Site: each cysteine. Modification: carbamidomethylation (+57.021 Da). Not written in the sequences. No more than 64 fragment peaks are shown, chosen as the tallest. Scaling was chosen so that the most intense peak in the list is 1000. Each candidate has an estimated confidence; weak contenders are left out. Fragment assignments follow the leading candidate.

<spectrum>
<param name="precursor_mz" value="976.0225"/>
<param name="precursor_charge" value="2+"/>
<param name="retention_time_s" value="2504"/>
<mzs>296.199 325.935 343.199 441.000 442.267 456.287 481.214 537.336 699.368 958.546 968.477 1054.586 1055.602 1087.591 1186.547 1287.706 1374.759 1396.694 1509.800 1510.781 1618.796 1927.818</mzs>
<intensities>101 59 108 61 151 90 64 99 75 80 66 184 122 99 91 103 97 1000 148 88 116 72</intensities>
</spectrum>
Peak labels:
y9: 1186.547
y11: 1396.694
y12: 1509.800
b4: 442.267
b3-H2O: 296.199
b5-H2O: 537.336
internal TIQ: 343.199
Putative peptide: VTIQLPIFNEMYVVER
Estimated confidence: 0.60

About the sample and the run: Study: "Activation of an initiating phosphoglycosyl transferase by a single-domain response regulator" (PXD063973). The sample derives from Myxococcus xanthus DK 1622. The sample: strain: DK1622 background; material: cells. The digesting enzyme was trypsin. Fragmentation: HCD; instrument: Orbitrap Exploris 480.